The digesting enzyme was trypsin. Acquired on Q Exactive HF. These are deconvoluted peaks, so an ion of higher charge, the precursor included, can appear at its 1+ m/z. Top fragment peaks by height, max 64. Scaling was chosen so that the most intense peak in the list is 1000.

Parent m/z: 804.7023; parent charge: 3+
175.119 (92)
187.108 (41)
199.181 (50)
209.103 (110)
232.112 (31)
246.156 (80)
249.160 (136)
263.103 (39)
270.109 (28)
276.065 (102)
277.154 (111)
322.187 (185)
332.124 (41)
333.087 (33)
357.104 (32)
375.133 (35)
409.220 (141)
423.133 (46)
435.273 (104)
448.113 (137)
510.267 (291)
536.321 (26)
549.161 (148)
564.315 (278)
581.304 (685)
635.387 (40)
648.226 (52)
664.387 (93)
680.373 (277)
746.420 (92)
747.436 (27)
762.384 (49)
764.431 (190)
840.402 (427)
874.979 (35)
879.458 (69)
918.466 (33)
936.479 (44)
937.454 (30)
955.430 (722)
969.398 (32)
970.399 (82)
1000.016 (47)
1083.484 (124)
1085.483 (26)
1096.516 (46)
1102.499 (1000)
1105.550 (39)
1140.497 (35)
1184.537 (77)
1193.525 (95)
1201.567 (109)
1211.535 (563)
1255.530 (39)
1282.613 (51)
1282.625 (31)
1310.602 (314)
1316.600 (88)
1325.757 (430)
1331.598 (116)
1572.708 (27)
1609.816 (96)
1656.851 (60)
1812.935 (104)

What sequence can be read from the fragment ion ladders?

A neutral mass of 2411.085 Da follows from the precursor at m/z 804.7023 with charge 3+.

The y-ion series, read from the C-terminus, with a start of 19.018 (water plus a proton):
y1 175.119: +156.101 = R
y2 246.156: +71.037 = A
y3 409.220: +163.064 = Y
y4 510.267: +101.047 = T
y5 581.304: +71.037 = A
y6 680.373: +99.069 = V
y7 840.402: +160.029 = C(+57.02)
y8 955.430: +115.028 = D
y9 1102.499: +147.069 = F
y10 1201.567: +99.068 = V
y11 1316.600: +115.033 = D
Beyond the last y ion, up to the whole peptide (MH+): 1095.49 = a gap that this step does not resolve

b ladder as read from the N-terminus, with a proton (1.007) as the base:
b2 209.103: +208.096 = maybe A + H; order not shown
b3 322.187: +113.084 = L/I
b4 435.273: +113.086 = L/I
b5 564.315: +129.042 = E
b7 764.431: +200.116 = maybe L/I + S, or T + V; order not shown
b8 879.458: +115.027 = possibly D
b9 936.479: +57.021 = G
b10 1096.516: +160.037 = C(+57.02)
b11 1211.535: +115.019 = D
b12 1310.602: +99.067 = V
b14 1572.708: +262.106 = maybe D + F; order not shown

Putting the steps together: [gap 208.096]LLE[gap 200.116][gap 115.027]GC(cam)DVFDC(cam)VATYAR. This is not a full sequence. I and L are not distinguished.

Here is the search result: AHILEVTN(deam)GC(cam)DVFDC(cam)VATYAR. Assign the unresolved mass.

Gap 208.096 -> AH (208.096)
Gap 200.116 -> VT (200.116)
Gap 115.027 -> N(deam) (115.027)
Peptide mass: 2411.089 Da (calculated).

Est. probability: 99%
Assignments: y1 (175.119); y2 (246.156); y3 (409.220); y4 (510.267); y5 (581.304); y6 (680.373); y7 (840.402); y8 (955.430); y9 (1102.499); y10 (1201.567); y11 (1316.600); b2 (209.103); b3 (322.187); b4 (435.273); b5 (564.315); b7 (764.431); b8 (879.458); b9 (936.479); b10 (1096.516); b11 (1211.535); b12 (1310.602); b14 (1572.708); y10-NH3 (1184.537); b7-H2O (746.420); b9-H2O (918.466); b11-H2O (1193.525); a5 (536.321); a12 (1282.613); internal FD (263.103); internal C(cam)D (276.065); internal N(deam)GC(cam) (333.087); internal C(cam)DV (375.133); internal FDC(cam) (423.133); internal N(deam)GC(cam)D (448.113)